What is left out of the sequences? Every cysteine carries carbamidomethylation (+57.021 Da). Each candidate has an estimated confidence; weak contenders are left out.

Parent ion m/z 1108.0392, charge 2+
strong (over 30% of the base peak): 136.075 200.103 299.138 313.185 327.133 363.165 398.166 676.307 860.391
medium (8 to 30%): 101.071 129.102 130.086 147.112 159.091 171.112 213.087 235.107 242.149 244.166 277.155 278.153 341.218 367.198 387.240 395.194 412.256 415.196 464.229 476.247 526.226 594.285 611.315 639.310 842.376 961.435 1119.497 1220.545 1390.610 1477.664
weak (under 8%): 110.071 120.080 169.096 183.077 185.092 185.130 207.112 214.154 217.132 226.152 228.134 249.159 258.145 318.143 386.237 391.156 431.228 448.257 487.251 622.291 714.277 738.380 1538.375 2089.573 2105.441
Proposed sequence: YYAQLVSGLTGTTPSPDWMK (0.99)
Matched intensity: 81%
Backbone bonds with an ion: 13 of 19
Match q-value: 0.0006
Measured neutral mass: 2214.064 Da
Order not shown by the fragments: S7-L9, G11-T12, P14-S15, P16-D17
Explained peaks:
  101.071 Imm-Q
  129.102 y1-H2O+
  130.086 y1-NH3+
  136.075 Imm-Y
  147.112 y1+
  159.091 Imm-W
  171.112 internal-GL
  185.092 internal-PS
  200.103 internal-AQ
  207.112 internal-YA-CO
  213.087 internal-PD
  214.154 internal-QL-CO
  235.107 internal-YA
  242.149 internal-QL
  258.145 internal-SGL
  278.153 y2+
  299.138 a2+
  313.185 internal-AQL
  327.133 b2+
  341.218 internal-QLV
  363.165 internal-YAQ
  398.166 b3+
  412.256 internal-AQLV
  464.229 y3+
  476.247 internal-YAQL
  526.226 b4+
  611.315 a5+
  622.291 b5-NH3+
  639.310 b5+
  676.307 y5+
  738.380 b6+
  842.376 y7-H2O+
  860.391 y7+
  961.435 y8+
  1119.497 y10+
  1220.545 y11+
  1477.664 y14+

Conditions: Enzymatic digestion was performed using trypsin. Which instrument? Q Exactive. Processing: isotope clusters collapsed and converted to charge 1; other peaks left as measured.